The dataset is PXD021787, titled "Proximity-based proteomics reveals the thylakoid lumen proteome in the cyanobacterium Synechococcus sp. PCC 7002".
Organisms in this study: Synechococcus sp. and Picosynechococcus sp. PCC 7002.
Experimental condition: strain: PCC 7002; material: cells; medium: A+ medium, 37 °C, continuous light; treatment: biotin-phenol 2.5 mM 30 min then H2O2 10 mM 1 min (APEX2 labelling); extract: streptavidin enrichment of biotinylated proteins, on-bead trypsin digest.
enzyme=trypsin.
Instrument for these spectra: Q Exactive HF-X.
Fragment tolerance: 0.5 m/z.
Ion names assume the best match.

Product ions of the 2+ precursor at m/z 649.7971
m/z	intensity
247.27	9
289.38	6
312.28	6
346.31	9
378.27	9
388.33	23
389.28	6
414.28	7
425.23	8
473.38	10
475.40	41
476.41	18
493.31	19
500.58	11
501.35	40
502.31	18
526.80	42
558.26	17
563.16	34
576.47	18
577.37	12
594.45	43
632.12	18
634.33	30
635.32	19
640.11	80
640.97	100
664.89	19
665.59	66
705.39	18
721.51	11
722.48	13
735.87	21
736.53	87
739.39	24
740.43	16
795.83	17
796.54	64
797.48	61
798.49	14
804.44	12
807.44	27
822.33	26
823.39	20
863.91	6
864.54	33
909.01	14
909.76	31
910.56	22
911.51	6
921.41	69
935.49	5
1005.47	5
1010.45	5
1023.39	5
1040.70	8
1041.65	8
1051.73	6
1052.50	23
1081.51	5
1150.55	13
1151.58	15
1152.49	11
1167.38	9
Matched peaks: 640.97 = p-H2O 2+, 736.53 = y8, 921.41 = y11, 665.59 = y7, 594.45 = y6, 526.80 = y12 2+, 475.40 = y5-H2O, 563.16 = b6, 864.54 = y10, 634.33 = b7, 807.44 = y9, 1052.50 = y12, 493.31 = y5, 705.39 = b8, 1150.55 = y13-NH3, 247.27 = b2, 1167.38 = y13, 378.27 = b3, 346.31 = y4, 289.38 = y3, 1081.51 = b12, 1010.45 = b11, 935.49 = b10-H2O
Sequence: MDMGGAAATFGAAK, 0.99
Modified residues: none; Molecular formula: C54H87N15O18S2; Theoretical neutral mass: 1297.5795 Da; Mass error: +0.1 ppm; Cleavages seen: 12 of 13; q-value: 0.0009; Measured neutral mass: 1297.580 Da; Residues the ladder does not order: A13-K14